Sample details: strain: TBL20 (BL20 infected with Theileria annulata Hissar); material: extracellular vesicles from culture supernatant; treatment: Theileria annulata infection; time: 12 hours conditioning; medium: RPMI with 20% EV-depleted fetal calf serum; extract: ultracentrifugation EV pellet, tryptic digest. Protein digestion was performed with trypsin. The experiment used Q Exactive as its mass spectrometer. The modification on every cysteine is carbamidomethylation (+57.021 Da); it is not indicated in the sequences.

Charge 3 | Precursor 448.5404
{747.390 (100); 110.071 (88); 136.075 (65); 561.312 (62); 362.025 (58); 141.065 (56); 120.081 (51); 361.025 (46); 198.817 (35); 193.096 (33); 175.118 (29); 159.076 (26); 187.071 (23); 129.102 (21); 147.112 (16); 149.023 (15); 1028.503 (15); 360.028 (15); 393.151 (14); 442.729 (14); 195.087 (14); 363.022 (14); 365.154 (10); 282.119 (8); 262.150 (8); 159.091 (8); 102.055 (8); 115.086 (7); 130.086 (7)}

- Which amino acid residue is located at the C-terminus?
  R, that is, arginine.

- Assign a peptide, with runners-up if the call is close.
  ADESGHWLWSR 99%

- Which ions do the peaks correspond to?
  175.12 y1 +R
262.15 y2 +S
561.31 y4 +LW
747.39 y5 +W
442.73 y6^2 +H
1028.50 y8 +SG
187.07 b2 +AD
159.08 a2
195.09 GH internal
282.12 SGH internal
102.06 Imm-E
110.07 Imm-H
159.09 Imm-W

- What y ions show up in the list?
  y1, y2, y4, y5, y6 and y8.